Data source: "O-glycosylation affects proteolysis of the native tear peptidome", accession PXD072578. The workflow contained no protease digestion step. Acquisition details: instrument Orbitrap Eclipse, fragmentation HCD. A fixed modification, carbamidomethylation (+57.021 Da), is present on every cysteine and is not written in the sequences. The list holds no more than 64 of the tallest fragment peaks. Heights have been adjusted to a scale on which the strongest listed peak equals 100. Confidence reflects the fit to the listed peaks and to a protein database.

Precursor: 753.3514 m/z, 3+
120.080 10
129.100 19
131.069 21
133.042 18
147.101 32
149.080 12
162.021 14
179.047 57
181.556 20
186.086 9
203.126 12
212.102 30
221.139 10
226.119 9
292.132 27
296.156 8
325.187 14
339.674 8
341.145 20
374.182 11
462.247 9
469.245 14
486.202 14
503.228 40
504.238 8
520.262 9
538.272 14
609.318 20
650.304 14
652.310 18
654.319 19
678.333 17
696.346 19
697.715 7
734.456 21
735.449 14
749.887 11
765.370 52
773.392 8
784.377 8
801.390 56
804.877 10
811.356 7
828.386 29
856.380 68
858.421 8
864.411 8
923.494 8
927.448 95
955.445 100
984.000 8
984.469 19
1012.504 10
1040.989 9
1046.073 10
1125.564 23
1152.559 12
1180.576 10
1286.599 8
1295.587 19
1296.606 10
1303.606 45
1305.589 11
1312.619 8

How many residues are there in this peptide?
20 residues in total.

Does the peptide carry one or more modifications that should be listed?
No reportable modification.

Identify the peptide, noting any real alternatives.
RFFSASCVPGADKGQFPNLC [0.99]

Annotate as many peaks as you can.
120.080 = F immonium, 133.042 = C(cam) immonium, 179.047 = y1, 186.086 = GQ internal, 212.102 = PN internal, 226.119 = PGA internal, 292.132 = y2, 296.156 = b5-H2O^2, 325.187 = PNL internal, 339.674 = b6-H2O^2, 341.145 = PGAD internal, 486.202 = y4-NH3, 503.228 = y4, 520.262 = b4-H2O, 538.272 = b4, 609.318 = b5, 650.304 = y5, 652.310 = y12^2, 678.333 = b6-H2O, 696.346 = b6, 804.877 = b15^2, 828.386 = a7, 856.380 = b7, 927.448 = a8, 955.445 = b8, 1152.559 = a11, 1180.576 = b11, 1286.599 = y12-NH3, 1295.587 = b12, 1303.606 = y12

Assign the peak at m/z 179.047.
The peak at m/z 179.047 comes from y1, that is, the last residue (C), charge 1+.